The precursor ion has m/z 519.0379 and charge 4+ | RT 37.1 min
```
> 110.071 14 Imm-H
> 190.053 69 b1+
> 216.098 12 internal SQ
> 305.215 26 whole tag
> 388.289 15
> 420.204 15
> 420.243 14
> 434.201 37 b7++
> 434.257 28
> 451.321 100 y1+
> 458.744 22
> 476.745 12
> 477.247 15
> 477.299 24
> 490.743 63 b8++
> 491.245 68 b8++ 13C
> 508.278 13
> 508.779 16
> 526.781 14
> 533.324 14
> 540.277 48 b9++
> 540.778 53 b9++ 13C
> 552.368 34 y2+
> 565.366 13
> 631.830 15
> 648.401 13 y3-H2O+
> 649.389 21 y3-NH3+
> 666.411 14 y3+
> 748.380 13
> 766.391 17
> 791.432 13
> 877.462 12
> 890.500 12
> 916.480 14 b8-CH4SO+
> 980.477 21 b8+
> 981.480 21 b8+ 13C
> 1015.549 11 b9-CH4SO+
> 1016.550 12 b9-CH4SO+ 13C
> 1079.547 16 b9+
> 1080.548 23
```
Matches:
* [Acetyl]-M[Oxidation]MGHRPVLVLSQNTK[TMTpro]	0.90
* [Acetyl]-MM[Oxidation]GHRPVLVLSQNTK[TMTpro]	0.10
The peaks do not settle the modification site.
Modified residues: acetylation on the N-terminus, oxidation on M1 and a TMTpro tag on K15
Molecular formula: C83[13C]7H154N24[15N]2O25S2
Theoretical neutral mass: 2072.1195 Da
Precursor error: +1.4 ppm
Matched intensity: 68%
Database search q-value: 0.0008
Protein: T-complex protein 1 subunit gamma (CCT3, P49368)
Taxon: Homo sapiens
Residues whose order the peaks leave open: M2-V7, L10-Q12

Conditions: Sample species: Homo sapiens. Conditions of this sample: material: cells. The digest was prepared with trypsin. Fragmentation was carried out by HCD.